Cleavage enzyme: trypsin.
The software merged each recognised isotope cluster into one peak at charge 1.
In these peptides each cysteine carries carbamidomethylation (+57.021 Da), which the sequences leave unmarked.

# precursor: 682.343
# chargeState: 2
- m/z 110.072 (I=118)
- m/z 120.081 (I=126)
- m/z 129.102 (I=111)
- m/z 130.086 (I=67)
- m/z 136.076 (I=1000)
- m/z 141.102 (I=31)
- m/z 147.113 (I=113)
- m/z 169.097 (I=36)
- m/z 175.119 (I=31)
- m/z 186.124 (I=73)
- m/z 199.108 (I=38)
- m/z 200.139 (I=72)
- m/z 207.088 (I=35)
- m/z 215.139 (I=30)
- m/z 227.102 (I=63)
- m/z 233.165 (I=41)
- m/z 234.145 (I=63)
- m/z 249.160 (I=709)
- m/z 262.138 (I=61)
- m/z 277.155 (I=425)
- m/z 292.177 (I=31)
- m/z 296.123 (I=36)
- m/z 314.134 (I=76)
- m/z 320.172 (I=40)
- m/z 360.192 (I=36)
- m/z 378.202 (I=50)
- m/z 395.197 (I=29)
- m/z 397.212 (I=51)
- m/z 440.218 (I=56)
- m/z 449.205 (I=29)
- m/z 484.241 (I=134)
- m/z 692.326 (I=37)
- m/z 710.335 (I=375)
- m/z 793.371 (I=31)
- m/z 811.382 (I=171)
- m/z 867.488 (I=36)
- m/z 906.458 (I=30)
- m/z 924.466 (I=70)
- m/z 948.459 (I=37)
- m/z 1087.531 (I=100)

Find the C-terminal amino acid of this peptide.
Lysine, K.

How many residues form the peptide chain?
Length: 11 residues.

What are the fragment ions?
{"147.113": "y1", "234.145": "y2", "397.212": "y3", "484.241": "y4", "710.335": "y6", "811.382": "y7", "924.466": "y8", "1087.531": "y9", "277.155": "b2", "440.218": "b3", "129.102": "y1-H2O", "130.086": "y1-NH3", "692.326": "y6-H2O", "793.371": "y7-H2O", "906.458": "y8-H2O", "249.160": "a2", "199.108": "internal TP", "215.139": "internal LT", "227.102": "internal PE", "296.123": "internal PES-H2O", "314.134": "internal PES", "360.192": "internal YLT-H2O", "378.202": "internal YLT", "136.076": "immonium Y"}

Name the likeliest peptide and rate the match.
{"YLYLTPESYSK": "99%"}